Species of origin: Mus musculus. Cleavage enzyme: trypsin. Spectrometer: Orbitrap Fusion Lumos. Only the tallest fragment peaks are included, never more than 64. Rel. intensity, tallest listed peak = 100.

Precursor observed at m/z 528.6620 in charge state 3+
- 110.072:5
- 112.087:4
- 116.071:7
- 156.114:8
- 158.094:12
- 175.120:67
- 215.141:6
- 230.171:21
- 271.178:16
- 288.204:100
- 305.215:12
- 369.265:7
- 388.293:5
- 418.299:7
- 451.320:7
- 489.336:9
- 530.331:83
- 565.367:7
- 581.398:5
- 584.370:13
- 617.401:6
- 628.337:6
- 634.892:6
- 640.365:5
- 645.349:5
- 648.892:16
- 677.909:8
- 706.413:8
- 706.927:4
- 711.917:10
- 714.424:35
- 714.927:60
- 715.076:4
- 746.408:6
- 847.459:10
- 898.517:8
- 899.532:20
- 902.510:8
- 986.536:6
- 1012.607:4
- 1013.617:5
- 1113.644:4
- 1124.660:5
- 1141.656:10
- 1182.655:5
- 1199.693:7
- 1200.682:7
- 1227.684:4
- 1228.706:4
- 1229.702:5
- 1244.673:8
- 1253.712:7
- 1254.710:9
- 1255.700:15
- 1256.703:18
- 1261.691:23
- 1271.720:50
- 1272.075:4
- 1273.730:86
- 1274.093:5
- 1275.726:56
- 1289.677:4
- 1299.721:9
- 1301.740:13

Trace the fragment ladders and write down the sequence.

The precursor appears at m/z 528.6620 with charge 3+; its neutral mass is 1582.964 Da.

y series, read from the C-terminus, beginning at water plus a proton (19.018):
y1 175.120: +156.102 = R
y2 288.204: +113.084 = L/I
y4 530.331: +242.127 = a gap, perhaps E + L/I
y5 645.349: +115.018 = D
y6 746.408: +101.059 = T
y7 847.459: +101.051 = T
Remainder from the last y ion to MH+: 736.51 = K(+304.21) with the terminal +304.21

From these steps alone: (+304.21)-K(+304.21)TTD<242.127>LR. L is written for L/I.

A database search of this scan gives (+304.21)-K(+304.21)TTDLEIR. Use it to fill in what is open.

LE accounts for the 242.127 gap (calc. 242.127).
Peptide mass: 1582.954 Da (calculated).

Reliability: very high
Fragment annotation: 112.087 imm(R-NH3) | 158.094 y1-NH3 | 175.120 y1 | 271.178 y2-NH3 | 288.204 y2 | 305.215 tag ion | 369.265 b1²⁺ | 530.331 y4 | 584.370 b5²⁺ | 628.337 y5-NH3 | 640.365 b6-NH3²⁺ | 645.349 y5 | 648.892 b6²⁺ | 746.408 y6 | 847.459 y7